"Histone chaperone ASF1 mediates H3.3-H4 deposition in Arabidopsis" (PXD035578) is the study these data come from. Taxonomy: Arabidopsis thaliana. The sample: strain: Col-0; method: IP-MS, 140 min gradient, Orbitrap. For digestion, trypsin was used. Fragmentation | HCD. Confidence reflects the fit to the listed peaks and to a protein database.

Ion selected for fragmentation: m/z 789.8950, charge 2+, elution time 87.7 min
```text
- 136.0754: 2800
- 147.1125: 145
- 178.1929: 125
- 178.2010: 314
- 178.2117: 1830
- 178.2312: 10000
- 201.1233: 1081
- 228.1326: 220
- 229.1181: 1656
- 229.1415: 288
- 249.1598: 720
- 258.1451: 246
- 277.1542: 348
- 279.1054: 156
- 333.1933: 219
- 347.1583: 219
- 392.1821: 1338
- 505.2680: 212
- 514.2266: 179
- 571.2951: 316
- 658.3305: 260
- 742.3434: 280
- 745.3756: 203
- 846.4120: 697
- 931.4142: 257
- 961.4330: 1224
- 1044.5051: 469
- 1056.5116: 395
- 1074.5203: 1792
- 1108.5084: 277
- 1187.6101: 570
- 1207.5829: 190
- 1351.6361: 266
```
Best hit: DLYILDTSSHTWK
Match probability: 99%
Mods: none
Elemental formula: C72H107N17O23
Monoisotopic mass: 1577.7726 Da
Cleavages seen: 10 of 12
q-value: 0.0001
Peak annotations: 136.08 Imm-Y; 1074.52 y9; 229.12 b2; 392.18 b3; 961.43 y8; 201.12 a2; 249.16 internal LY-CO; 846.41 y7; 1187.61 y10; 1056.51 y9-H2O; 277.15 internal LY; 571.30 y4; 658.33 y5; 333.19 y2; 505.27 b4; 745.38 y6; 147.11 y1